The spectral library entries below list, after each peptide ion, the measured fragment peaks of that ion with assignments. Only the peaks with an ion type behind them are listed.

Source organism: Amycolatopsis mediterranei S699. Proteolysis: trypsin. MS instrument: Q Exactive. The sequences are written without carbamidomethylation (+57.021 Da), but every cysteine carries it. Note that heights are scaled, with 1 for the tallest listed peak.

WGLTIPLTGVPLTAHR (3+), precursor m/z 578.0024
```text
productMz = 159.092; y = 0.201; annotation = imm(W)
productMz = 175.119; y = 0.077; annotation = y1
productMz = 183.150; y = 0.103; annotation = int(IP-CO)
productMz = 211.145; y = 0.078; annotation = int(IP)
productMz = 244.108; y = 0.080; annotation = b2
productMz = 347.704; y = 0.083; annotation = y6++
productMz = 440.228; y = 0.076; annotation = b4-H2O
productMz = 484.260; y = 0.189; annotation = y4
productMz = 597.341; y = 0.073; annotation = y5
productMz = 694.400; y = 1.000; annotation = y6
productMz = 850.483; y = 0.071; annotation = y8
productMz = 951.531; y = 0.176; annotation = y9
productMz = 1161.660; y = 0.076; annotation = y11
```
Certainty: very strong

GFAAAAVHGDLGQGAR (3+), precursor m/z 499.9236
```text
productMz = 110.072; y = 0.223; annotation = imm(H)
productMz = 115.087; y = 0.061; annotation = int(AA-CO)
productMz = 120.081; y = 0.661; annotation = imm(F)
productMz = 143.082; y = 0.094; annotation = int(AA)
productMz = 143.118; y = 0.085; annotation = int(AV-CO)
productMz = 158.092; y = 0.014; annotation = y1-NH3
productMz = 171.113; y = 0.017; annotation = int(AV)
productMz = 175.119; y = 0.100; annotation = y1
productMz = 177.102; y = 1.000; annotation = a2
productMz = 195.088; y = 0.014; annotation = int(HG)
productMz = 205.097; y = 0.368; annotation = b2
productMz = 214.118; y = 0.210; annotation = int(AAA)
productMz = 237.135; y = 0.043; annotation = int(VH)
productMz = 276.134; y = 0.126; annotation = b3
productMz = 285.156; y = 0.159; annotation = int(AAAA)
productMz = 303.177; y = 0.027; annotation = y3
productMz = 310.116; y = 0.014; annotation = int(HGD)
productMz = 313.187; y = 0.041; annotation = int(AAAV)
productMz = 455.728; y = 0.489; annotation = y9++
productMz = 488.257; y = 0.093; annotation = y5
productMz = 505.260; y = 0.079; annotation = y10++
productMz = 540.778; y = 0.051; annotation = y11++
productMz = 576.300; y = 0.146; annotation = y12++
productMz = 601.342; y = 0.178; annotation = y6
productMz = 611.818; y = 0.120; annotation = y13++
productMz = 647.336; y = 0.190; annotation = y14++
productMz = 716.367; y = 0.061; annotation = y7
productMz = 773.389; y = 0.518; annotation = y8
productMz = 910.447; y = 0.414; annotation = y9
productMz = 1009.520; y = 0.075; annotation = y10
```
Certainty: very strong

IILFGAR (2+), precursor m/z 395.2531
```text
productMz = 86.097; y = 1.000; annotation = imm(L/I)
productMz = 120.081; y = 0.014; annotation = imm(F)
productMz = 158.092; y = 0.014; annotation = y1-NH3
productMz = 175.119; y = 0.056; annotation = y1
productMz = 199.180; y = 0.585; annotation = a2
productMz = 227.175; y = 0.206; annotation = b2
productMz = 233.165; y = 0.032; annotation = int(LF-CO)
productMz = 261.159; y = 0.013; annotation = int(LF)
productMz = 286.151; y = 0.043; annotation = y3-NH3
productMz = 303.177; y = 0.080; annotation = y3
productMz = 318.180; y = 0.016; annotation = int(LFG)
productMz = 433.221; y = 0.032; annotation = y4-NH3
productMz = 450.246; y = 0.261; annotation = y4
productMz = 546.305; y = 0.017; annotation = y5-NH3
productMz = 563.329; y = 0.766; annotation = y5
productMz = 676.413; y = 0.075; annotation = y6
```
Certainty: very strong